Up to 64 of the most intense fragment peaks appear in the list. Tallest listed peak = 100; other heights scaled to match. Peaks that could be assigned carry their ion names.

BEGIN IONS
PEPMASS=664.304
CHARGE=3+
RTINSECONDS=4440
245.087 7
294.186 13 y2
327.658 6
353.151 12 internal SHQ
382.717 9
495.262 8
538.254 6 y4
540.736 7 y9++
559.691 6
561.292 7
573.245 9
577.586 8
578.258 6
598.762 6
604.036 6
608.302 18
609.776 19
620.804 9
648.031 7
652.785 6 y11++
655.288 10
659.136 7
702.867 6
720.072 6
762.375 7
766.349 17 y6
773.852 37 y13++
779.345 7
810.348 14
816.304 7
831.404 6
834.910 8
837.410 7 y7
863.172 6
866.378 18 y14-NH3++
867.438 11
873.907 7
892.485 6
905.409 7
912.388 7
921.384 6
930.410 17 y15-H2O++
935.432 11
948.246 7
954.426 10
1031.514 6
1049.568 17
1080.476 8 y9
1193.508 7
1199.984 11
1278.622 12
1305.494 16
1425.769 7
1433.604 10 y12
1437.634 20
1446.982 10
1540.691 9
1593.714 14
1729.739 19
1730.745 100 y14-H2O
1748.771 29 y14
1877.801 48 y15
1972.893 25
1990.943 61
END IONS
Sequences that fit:
* IEW(+15.99)LESHQDADIEDFK, fairly high, 85%
* other, very low, 15%
PTMs: oxidation on W3; Matched intensity: 39%; Backbone bonds with an ion: 10 of 15; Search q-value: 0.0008; From protein: Endoplasmic reticulum chaperone BiP (HSPA5, P11021); Neutral mass: 1989.890 Da; Order taken from the database: S6-H7, Q8-D9, D11-I12, E13-D14, F15-K16

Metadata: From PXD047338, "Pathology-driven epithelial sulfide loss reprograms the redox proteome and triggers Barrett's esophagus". Sample: Homo sapiens. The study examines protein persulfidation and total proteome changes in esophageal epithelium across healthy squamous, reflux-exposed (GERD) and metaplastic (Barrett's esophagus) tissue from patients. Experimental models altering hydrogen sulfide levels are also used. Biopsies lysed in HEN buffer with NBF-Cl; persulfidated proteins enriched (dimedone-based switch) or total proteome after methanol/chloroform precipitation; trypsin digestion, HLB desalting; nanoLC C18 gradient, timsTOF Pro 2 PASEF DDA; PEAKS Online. Recorded for this sample: material: esophageal biopsy. Protein digestion was performed with trypsin. The instrument used was timsTOF Pro 2.